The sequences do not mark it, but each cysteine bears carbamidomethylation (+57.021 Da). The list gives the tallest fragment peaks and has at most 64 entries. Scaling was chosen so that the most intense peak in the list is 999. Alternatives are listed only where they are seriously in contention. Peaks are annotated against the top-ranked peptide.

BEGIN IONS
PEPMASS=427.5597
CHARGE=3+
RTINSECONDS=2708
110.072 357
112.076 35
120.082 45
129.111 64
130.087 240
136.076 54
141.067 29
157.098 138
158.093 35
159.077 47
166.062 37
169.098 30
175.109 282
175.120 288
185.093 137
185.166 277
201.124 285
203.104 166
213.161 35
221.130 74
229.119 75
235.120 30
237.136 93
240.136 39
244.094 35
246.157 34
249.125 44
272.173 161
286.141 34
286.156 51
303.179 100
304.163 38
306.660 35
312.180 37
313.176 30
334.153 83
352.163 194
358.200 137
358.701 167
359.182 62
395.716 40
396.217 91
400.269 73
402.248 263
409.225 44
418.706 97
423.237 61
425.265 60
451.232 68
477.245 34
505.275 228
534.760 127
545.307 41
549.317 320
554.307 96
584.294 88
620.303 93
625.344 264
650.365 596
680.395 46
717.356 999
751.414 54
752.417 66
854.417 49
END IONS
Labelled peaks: {"y_1+ +R": 175.12, "y_5+": 505.28, "y_6+ +D": 620.30, "y_7+ +P": 717.36, "y_7++": 359.18, "y_8+ +H": 854.42, "y_9++ +V": 477.25, "y_10++ +D": 534.76, "y_11++ +V": 584.29, "b_2+ +LV": 213.16, "y_1-NH3+": 158.09, "y_8-H2O++": 418.71, "a_2+": 185.17, "DVH internal": 352.16, "VDVH internal": 451.23, "imm H": 110.07}
First choice: LVDVHPDGTATR
Chance of being right: 99%
Formula: C54H89N17O19 | Error: +4.1 ppm | Explained intensity: 38% | Bond coverage: 8 of 11 | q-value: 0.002 | Protein: Hypothetical conserved protein (RHE_PC00136, Q2K1I0) | Protein's organism: Rhizobium etli | Observed mass: 1279.657 Da

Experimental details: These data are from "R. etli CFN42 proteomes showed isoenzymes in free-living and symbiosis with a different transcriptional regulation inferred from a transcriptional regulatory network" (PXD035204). The sample was taken from Rhizobium etli CFN 42. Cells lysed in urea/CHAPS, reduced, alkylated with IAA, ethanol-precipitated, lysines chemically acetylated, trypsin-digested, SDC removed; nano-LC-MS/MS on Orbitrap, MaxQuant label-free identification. The sample: strain: CFN42; material: bacteroids from root nodules; setting: symbiosis with Phaseolus vulgaris; time: 18 days post-inoculation. The peptides result from digestion with trypsin. Spectra from LTQ, fragmentation method HCD.